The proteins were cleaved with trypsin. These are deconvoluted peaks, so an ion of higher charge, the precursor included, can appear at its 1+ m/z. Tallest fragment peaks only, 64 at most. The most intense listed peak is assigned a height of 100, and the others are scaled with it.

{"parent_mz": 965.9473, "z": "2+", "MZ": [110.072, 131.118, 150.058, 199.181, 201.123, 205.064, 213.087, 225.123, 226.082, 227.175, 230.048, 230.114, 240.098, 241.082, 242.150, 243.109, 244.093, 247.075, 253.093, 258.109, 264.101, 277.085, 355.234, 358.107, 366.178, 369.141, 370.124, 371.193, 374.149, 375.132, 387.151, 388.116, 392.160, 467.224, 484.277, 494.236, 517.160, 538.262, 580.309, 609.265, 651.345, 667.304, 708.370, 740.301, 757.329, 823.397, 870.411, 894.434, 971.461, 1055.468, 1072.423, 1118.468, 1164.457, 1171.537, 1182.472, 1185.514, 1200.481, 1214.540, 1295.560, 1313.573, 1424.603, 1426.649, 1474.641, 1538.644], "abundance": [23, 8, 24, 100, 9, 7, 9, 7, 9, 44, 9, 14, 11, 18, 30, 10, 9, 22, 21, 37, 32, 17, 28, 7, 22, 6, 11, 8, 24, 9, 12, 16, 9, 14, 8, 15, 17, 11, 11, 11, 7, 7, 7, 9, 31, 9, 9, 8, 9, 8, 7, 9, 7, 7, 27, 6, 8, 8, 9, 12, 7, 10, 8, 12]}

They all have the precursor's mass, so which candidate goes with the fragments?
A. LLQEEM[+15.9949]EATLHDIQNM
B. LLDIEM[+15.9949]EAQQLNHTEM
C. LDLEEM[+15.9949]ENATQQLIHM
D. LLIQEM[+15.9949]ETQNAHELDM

LLQEEM[+15.9949]EATLHDIQNM, listed as A. How many b and y ions match? 11 for A, 2 for B, 1 for C and 2 for D.

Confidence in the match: firm, 99%
Peak labels: a2 at 199.181, b2 at 227.175, y2 at 264.101, y6 at 757.329, b3 at 355.234, y3-H2O at 374.149, y1 at 150.058, imm H at 110.072, y2-NH3 at 247.075, internal-LHD at 366.178, internal-HDIQ at 494.236, internal-TLHD at 467.224, internal-QEE at 387.151, b12 at 1426.649, y8 at 971.461, y3-NH3 at 375.132, y7 at 870.411, y6-NH3 at 740.301, y3 at 392.160, b4 at 484.277, internal-LQE at 371.193, y10 at 1171.537, internal-QEE-H2O at 369.141